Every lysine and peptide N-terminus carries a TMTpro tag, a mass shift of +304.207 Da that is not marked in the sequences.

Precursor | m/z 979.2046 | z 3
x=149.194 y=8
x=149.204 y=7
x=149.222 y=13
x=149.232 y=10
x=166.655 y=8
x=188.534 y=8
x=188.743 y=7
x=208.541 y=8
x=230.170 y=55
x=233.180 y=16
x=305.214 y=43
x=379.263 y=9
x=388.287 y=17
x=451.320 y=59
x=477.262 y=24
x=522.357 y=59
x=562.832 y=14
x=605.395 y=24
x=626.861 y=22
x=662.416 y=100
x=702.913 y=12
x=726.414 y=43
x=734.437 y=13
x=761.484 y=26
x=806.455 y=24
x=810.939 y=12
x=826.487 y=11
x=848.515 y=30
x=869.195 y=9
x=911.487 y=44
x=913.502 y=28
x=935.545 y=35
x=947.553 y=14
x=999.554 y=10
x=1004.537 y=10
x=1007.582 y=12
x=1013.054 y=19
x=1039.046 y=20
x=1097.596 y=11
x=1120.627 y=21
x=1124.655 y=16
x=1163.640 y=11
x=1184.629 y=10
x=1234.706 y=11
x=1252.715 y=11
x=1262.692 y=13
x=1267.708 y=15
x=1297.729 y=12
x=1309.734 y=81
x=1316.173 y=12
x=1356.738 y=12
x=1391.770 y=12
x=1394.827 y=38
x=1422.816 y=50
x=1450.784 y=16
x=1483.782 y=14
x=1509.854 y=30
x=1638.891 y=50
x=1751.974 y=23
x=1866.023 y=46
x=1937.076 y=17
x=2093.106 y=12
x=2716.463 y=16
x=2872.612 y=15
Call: GDKTNQGISELNASSVGM[Oxidation]AK, 99%
Molecular formula: C105[13C]21H214N28[15N]6O42S
Error: +0.6 ppm
Source protein: Phosphorylase b kinase regulatory subunit alpha, skeletal muscle isoform (Phka1, P18826)
Position in protein: 187-206
Taxon: Mus musculus
Order taken from the database: G1-D2, K3-N5, S14-V16, G17-M18
Peak annotations:
662.416  y4-CH4SO
1309.734  b7
451.320  y1
522.357  y2
1422.816  b8
1638.891  b10
1866.023  b12
726.414  y4
305.214  intact tag
1394.827  a8
935.545  y7-CH4SO
848.515  y6-CH4SO
1509.854  b9
761.484  y5-CH4SO
477.262  b2
605.395  y3-CH4SO
1751.974  b11
626.861  b6++
1120.627  y9-CH4SO
1937.076  b13
1124.655  b5
562.832  b5++
702.913  b8-H2O++
810.939  b10-H2O++
2093.106  b15-H2O
1252.715  b6
1234.706  b6-H2O
1184.629  y9
999.554  y7

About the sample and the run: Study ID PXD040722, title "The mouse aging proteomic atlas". Organism(s): Mus musculus. Recorded for this sample: strain: C57BL/6J; genotype: wild type; mixed in run: ages 6, 15, 24 and 30 months. Digest: trypsin. Run on Orbitrap Fusion Lumos.